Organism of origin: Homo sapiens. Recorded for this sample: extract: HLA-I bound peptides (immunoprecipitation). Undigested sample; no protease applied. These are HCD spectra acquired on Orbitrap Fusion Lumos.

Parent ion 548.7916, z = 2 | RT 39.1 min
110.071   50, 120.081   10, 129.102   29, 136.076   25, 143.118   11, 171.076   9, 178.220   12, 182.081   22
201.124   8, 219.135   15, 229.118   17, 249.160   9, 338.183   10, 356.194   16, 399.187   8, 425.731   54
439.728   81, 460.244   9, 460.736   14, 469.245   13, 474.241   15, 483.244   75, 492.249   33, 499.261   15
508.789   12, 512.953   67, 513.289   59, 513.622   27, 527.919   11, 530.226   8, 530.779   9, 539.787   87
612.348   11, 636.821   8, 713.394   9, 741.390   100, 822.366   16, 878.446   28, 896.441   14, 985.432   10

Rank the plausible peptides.
VQRDLEHSL
Confidence: 0.99

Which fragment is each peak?
741.39 → b6
539.79 → precursor-H2O^2+
439.73 → b7^2+
483.24 → b8^2+
110.07 → Imm-H
878.45 → b7
229.12 → int. DL
356.19 → y3
499.26 → b4
219.14 → y2
474.24 → b8-H2O^2+
612.35 → b5
338.18 → y3-H2O
713.39 → a6
201.12 → y2-H2O

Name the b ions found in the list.
b4, b5, b6, b7 and b8.

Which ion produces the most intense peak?
The ion at m/z 741.390 is b6, corresponding to the first 6 residues (VQRDLE), charge 1+.

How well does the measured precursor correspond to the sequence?
The m/z should be 548.7909 in theory, so the error is +1.3 ppm.

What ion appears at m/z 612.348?
At m/z 612.348 the ion is b5, which denotes the first 5 residues (VQRDL), charge 1+.